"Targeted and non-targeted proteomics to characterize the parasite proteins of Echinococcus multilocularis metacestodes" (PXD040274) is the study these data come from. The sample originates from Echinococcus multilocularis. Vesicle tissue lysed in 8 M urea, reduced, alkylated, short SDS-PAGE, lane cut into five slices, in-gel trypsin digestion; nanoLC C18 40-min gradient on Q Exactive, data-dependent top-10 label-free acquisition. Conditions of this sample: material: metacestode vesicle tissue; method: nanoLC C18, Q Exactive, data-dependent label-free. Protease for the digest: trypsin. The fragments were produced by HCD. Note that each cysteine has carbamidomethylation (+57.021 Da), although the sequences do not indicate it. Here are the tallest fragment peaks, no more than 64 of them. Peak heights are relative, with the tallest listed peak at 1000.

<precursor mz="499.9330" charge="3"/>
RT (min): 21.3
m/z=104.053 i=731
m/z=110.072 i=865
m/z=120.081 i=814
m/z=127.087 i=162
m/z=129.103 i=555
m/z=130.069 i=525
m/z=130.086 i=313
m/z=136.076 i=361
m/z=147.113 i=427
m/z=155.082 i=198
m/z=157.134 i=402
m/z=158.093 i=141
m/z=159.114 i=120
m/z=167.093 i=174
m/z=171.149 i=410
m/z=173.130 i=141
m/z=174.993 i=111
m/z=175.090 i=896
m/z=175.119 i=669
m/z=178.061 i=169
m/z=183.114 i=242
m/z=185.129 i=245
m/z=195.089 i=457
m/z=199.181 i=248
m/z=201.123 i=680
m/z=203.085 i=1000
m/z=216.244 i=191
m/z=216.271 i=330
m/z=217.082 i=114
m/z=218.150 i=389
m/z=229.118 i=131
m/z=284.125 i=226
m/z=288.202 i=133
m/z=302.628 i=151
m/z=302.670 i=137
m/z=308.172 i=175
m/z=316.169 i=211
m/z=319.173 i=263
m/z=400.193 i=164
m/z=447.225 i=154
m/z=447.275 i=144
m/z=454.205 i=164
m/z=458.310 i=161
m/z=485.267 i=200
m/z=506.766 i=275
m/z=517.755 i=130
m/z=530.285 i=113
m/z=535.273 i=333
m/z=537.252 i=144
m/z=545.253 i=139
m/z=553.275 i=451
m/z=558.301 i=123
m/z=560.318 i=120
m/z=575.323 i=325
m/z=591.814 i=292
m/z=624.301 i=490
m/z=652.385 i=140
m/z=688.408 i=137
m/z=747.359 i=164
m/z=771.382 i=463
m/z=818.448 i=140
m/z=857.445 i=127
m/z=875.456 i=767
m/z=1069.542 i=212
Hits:
#1 MAILGHGSLRDEAK [99%]
Modified residues: none | Elemental formula: C63H108N20O20S | Intensity explained: 42% | Bonds covered: 7 of 13 | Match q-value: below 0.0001 | Stretches of unproven order: M1-A2, G7-E12
Fragment matches: 147.113: y1, 218.150: y2, 875.456: y8, 506.766: y9^2, 1069.542: y10, 535.273: y10^2, 591.814: y11^2, 203.085: b2, 316.169: b3, 129.103: y1-H2O, 130.086: y1-NH3, 201.123: y2-NH3, 857.445: y8-H2O, 175.090: a2, 308.172: int(LGH), 104.053: immonium M, 110.072: immonium H